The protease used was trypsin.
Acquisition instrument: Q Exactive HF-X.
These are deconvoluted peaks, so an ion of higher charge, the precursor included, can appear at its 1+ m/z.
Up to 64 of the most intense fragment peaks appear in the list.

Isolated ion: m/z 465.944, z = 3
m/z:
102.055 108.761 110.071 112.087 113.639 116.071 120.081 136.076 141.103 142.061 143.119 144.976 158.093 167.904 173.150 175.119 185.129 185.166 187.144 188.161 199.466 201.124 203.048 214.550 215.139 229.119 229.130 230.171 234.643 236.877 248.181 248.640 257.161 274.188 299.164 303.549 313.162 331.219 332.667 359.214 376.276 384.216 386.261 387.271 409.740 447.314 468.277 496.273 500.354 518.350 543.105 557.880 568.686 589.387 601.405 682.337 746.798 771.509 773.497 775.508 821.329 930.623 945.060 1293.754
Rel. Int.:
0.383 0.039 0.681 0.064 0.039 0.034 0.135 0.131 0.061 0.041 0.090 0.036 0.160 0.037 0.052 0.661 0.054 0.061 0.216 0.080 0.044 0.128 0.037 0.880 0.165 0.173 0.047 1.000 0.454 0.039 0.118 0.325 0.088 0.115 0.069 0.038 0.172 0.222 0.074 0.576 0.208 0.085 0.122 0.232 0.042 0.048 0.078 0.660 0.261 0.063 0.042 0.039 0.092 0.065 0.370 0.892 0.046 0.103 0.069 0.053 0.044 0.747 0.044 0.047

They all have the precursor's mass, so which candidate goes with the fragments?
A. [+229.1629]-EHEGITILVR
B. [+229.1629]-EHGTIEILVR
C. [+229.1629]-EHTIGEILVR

A
The b and y ion matches total 12 for A, 8 for B and 9 for C.

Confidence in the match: 99%
Peak identities:
  102.055 imm. E
  110.071 imm. H
  112.087 imm. R-17
  158.093 y1-17
  175.119 y1
  187.144 int(IT-28)
  215.139 int(IT)
  230.171 cleaved tag
  248.640 b2^2+
  257.161 y2-17
  274.188 y2
  313.162 b3^2+
  331.219 a1
  332.667 b4-18^2+
  359.214 b1
  386.261 y7^2+
  387.271 y3
  468.277 a2
  496.273 b2
  500.354 y4
  601.405 y5
  682.337 b4
  771.509 y7